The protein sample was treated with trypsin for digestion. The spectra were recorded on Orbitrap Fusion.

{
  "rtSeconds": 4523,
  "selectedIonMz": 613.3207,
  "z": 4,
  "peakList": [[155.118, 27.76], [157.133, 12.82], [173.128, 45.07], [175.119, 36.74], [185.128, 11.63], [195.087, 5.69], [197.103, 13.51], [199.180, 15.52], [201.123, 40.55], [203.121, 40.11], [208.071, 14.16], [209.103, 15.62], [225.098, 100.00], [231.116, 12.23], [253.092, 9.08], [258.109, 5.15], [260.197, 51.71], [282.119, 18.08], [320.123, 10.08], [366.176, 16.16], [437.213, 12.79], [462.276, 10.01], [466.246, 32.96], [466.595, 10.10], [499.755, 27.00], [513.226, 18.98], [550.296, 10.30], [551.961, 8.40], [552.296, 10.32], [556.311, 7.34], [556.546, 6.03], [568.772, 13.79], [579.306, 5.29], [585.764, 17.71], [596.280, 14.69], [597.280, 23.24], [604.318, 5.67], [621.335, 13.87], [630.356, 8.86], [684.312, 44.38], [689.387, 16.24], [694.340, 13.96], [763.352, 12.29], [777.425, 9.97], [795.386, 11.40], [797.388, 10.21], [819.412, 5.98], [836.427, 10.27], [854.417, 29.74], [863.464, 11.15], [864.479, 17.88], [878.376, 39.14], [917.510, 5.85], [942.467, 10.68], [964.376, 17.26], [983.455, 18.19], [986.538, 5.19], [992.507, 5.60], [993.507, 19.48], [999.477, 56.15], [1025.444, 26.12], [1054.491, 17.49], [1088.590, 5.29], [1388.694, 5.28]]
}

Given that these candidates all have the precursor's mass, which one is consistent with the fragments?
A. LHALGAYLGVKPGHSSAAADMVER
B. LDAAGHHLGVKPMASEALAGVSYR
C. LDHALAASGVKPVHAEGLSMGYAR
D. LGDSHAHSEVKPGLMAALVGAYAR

C. b and y ion matches: 1 for A, 2 for B, 16 for C and 1 for D.

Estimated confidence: very strong, 99%
Marked peaks: [(175.119, "y1"), (597.280, "y5"), (684.312, "y6"), (797.388, "y7"), (854.417, "y8"), (983.455, "y9"), (1054.491, "y10"), (596.280, "y11^2"), (694.340, "y13^2"), (366.176, "b3"), (437.213, "b4"), (550.296, "b5"), (621.335, "b6"), (836.427, "b9"), (630.356, "b13^2"), (551.961, "b17^3"), (942.467, "y19-NH3^2"), (201.123, "a2"), (258.109, "AEG internal"), (552.296, "b17^3 M+1")]